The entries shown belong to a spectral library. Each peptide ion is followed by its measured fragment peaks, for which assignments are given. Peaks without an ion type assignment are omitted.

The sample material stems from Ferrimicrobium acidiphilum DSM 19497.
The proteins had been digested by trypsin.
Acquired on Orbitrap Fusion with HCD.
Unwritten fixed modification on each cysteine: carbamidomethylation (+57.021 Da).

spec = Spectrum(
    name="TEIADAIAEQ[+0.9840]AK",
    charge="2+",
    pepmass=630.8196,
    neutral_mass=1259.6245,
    x=np.array([203.10,231.10,344.18,660.36,731.39,846.43,917.46,1030.55]),
    ab=np.array([32,80,20,13,18,54,100,62]),
    ann=["a2","b2","b3","y6","y7","y8","y9","y10"]
)
Confidence in the match: 90%

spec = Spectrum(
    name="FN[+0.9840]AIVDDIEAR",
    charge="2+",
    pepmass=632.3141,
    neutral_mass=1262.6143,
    x=np.array([120.08,157.13,185.13,235.11,246.16,263.10,300.16,334.14,419.23,447.22,488.28,603.31,718.34,817.41,930.49,1001.53,1116.55]),
    ab=np.array([11,5,3,8,6,30,4,48,13,8,9,12,48,100,26,27,9]),
    ann=["imm(F)","internal AI-CO","internal AI","a2","y2","b2","internal N[+0.9840]AI","b3","a4","b4","y4","y5","y6","y7","y8","y9","y10"]
)
Confidence in the match: 99%

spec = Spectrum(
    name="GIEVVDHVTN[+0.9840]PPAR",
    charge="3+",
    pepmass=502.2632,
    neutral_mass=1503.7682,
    x=np.array([143.12,171.11,220.63,300.15,343.21,352.16,440.26,446.73,451.23,453.21,504.25,553.78,603.32,656.34,658.83,659.34,667.84,755.40,892.47]),
    ab=np.array([56,15,4,4,4,4,100,3,4,5,7,11,13,9,8,10,25,8,4]),
    ann=["a2","b2","y4²⁺","b3","y3","internal VDH","y4","y8²⁺","internal VVDH","internal DHVT","y9²⁺","y10²⁺","y11²⁺","y6","y12-H2O²⁺","y12-H2O²⁺ iso1","y12²⁺","y7","y8"]
)
Confidence in the match: 98%

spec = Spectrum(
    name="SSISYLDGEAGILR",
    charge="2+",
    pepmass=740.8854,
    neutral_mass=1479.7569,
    x=np.array([136.08,175.07,175.12,201.12,270.15,357.18,375.19,458.31,529.34,658.38,715.41,830.44,943.52,1106.59,1193.62]),
    ab=np.array([5,5,9,9,20,12,7,9,15,7,52,100,82,53,70]),
    ann=["imm(Y)","b2","y1","internal SI","b3-H2O","b4-H2O","b4","y4","y5","y6","y7","y8","y9","y10","y11"]
)
Confidence in the match: 99%

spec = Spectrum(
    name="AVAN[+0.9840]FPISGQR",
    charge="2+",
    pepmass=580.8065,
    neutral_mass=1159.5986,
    x=np.array([120.08,143.12,171.11,242.15,286.14,329.19,334.14,357.18,402.72,447.23,495.76,560.31,657.37,804.44,919.46,990.50]),
    ab=np.array([5,36,33,6,5,13,5,9,12,8,10,9,100,29,34,60]),
    ann=["imm(F)","a2","b2","b3","internal VAN[+0.9840]","y6²⁺","internal AN[+0.9840]F","b4","y7²⁺","y4","y9²⁺","y5","y6","y7","y8","y9"]
)
Confidence in the match: 99%